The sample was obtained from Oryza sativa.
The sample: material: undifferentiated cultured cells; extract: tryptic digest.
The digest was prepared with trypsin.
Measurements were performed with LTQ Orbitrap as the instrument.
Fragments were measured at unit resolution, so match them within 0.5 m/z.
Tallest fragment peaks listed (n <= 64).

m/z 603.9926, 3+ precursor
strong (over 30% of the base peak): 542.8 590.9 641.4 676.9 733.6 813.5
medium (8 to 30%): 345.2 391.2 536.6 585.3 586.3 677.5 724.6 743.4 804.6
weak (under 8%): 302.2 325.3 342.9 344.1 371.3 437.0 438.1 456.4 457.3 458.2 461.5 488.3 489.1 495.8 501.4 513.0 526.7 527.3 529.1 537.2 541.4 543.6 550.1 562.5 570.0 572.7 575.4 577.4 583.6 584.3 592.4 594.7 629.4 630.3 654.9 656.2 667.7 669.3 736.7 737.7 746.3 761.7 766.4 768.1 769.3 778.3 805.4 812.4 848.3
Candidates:
1) ALC(cam)IATGADSALHLLQR | very strong
Share of listed intensity explained: 62%
Cleavages seen: 4 of 16
Precursor neutral mass: 1808.956 Da
Order not shown by the fragments: A1-L2, A5-T6, G7-R17
Marked peaks:
m/z 590.9: y11 2+
m/z 676.9: y13 2+
m/z 733.6: y14 2+
m/z 813.5: y15 2+
m/z 542.8: y15 3+
m/z 345.2: b3
m/z 458.2: b4
m/z 641.4: y12 2+ or b13 2+
m/z 724.6: y14-H2O 2+ or y14-NH3 2+
m/z 804.6: y15-H2O 2+ or y15-NH3 2+